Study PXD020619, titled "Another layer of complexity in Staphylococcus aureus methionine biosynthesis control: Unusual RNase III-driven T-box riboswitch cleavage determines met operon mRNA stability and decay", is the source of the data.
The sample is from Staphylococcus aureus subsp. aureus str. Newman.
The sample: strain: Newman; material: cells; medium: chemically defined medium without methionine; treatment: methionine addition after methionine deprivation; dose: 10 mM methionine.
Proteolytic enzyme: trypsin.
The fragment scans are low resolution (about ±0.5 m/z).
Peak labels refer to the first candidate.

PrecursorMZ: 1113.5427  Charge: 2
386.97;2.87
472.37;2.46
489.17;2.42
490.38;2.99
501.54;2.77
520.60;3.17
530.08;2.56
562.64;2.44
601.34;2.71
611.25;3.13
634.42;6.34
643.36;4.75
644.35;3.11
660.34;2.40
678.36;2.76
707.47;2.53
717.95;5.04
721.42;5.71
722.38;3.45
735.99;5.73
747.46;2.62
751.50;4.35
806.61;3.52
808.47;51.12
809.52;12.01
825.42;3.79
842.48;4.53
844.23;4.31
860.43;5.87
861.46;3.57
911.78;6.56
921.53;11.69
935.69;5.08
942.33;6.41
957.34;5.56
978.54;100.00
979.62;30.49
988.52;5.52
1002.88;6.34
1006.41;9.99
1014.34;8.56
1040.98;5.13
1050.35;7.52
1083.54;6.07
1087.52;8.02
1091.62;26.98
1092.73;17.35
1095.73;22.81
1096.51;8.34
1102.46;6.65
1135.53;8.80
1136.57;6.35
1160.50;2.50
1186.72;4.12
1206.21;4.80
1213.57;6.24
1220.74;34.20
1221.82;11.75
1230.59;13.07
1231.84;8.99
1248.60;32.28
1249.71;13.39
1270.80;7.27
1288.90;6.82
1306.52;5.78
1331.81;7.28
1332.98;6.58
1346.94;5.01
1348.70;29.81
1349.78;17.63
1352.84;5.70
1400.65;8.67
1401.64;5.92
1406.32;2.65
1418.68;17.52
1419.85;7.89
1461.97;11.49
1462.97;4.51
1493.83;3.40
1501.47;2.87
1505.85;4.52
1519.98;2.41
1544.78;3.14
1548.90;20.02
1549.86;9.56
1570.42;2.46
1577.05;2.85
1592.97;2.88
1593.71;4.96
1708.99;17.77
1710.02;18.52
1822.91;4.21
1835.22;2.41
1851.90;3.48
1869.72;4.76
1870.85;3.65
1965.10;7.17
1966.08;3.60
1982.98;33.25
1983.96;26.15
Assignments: 634.42 [y5], 721.42 [y6 +S], 808.47 [y7 +S], 921.53 [y8 +I], 978.54 [y9 +G], 1091.62 [y10 +I], 1220.74 [y11 +E], 1348.70 [y12 +Q], 1461.97 [y13 +L], 1548.90 [y14 +S], 1708.99 [y15 +C[Carbamidomethyl]], 678.36 [b6], 1006.41 [b9 +SLQ], 1135.53 [b10 +E], 1248.60 [b11 +I], 1418.68 [b13 +GI], 1505.85 [b14 +S], 1982.98 [b18], 1331.81 [y12-NH3], 660.34 [b6-H2O], 747.46 [b7-H2O], 860.43 [b8-H2O], 988.52 [b9-H2O], 1230.59 [b11-H2O], 1400.65 [b13-H2O], 1851.90 [b17-H2O], 722.38 [y6 13C], 809.52 [y7 13C], 861.46 [b8-H2O 13C], 979.62 [y9 13C], 1092.73 [y10 13C], 1136.57 [b10 13C], 1221.82 [y11 13C], 1249.71 [b11 13C], 1332.98 [y12-NH3 13C], 1349.78 [y12 13C], 1419.85 [b13 13C], 1462.97 [y13 13C], 1549.86 [y14 13C], 1710.02 [y15 13C], 1983.96 [b18 13C]
Peptide call: SEGMIC[Carbamidomethyl]SLQEIGISSNYIPK [confident]
Calculated monoisotopic mass: 2225.0708 Da | Mass error: +0.0 ppm | Bonds covered: 12 of 19 | Precursor neutral mass: 2225.071 Da | Order not shown by the fragments: S1-I5, N16-I18, P19-K20